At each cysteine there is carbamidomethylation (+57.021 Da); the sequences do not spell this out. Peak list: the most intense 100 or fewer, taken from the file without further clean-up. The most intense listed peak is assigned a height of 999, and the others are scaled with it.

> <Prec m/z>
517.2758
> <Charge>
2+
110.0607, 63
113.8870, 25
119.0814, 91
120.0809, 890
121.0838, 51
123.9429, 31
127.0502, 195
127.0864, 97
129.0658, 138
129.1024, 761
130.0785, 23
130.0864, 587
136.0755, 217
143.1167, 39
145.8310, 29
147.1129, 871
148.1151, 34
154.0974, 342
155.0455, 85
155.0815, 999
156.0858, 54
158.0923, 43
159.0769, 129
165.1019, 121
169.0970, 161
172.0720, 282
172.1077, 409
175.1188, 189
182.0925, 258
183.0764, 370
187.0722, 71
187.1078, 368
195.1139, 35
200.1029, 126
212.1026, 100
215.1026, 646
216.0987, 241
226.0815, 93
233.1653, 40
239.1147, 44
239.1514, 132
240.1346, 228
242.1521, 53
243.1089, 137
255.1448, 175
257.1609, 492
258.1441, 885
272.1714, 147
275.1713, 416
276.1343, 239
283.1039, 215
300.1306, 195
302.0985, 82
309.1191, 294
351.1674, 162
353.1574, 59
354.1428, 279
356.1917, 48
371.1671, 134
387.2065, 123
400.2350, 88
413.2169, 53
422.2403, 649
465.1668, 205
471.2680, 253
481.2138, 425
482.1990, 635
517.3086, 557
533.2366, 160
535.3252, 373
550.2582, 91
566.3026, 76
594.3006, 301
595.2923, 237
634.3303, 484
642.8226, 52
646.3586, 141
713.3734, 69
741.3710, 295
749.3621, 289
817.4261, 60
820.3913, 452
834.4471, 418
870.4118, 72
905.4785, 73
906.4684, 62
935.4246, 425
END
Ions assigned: 147.1129 y1, 275.1713 y2, 422.2403 y3, 535.3252 y4, 834.4471 y7, 905.4785 y8, 200.1029 b2, 371.1671 b4, 129.1024 y1-H2O, 130.0864 y1-NH3, 257.1609 y2-H2O, 258.1441 y2-NH3, 646.3586 y5-NH3, 817.4261 y7-NH3, 182.0925 b2-H2O, 183.0764 b2-NH3, 239.1147 b3-H2O, 353.1574 b4-H2O, 354.1428 b4-NH3, 481.2138 b5-H2O, 482.1990 b5-NH3, 594.3006 b6-H2O, 741.3710 b7-H2O, 870.4118 b8-NH3, 172.1077 a2, 129.0658 internal AG, 172.0720 internal GN, 242.1521 internal QL, 243.1089 internal NQ, 276.1343 internal FQ, 300.1306 internal GNQ, 356.1917 internal NQL, 413.2169 internal GNQL, 120.0809 immonium F, 121.0838 immonium F iso1, 148.1151 y1 iso1
Candidate: QAGNQLFQK (high)
Calculated monoisotopic mass: 1032.5352 Da | Precursor mass error: +1.7 ppm | Share of listed intensity explained: 54% | Backbone bonds with an ion: 7 of 8 | From protein: Allophycocyanin alpha chain (apcA, P06112) | Measured neutral mass: 1032.537 Da | Residues the ladder does not order: G3-N4

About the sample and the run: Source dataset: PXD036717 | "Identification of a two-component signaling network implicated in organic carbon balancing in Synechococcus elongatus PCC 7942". The analysed material came from Synechococcus elongatus PCC 7942 = FACHB-805. Sample conditions: strain: PCC 7942; material: cells; genotype: sucrose export strain (CscB-SPS); extract: streptavidin-enriched biotinylated proteins; comparison: ManS-APEX2 bait versus parent strain without fusion. Enzyme: trypsin. Data acquired on Q Exactive. Fragment peaks have been charge-reduced to 1+ wherever their charge could be determined.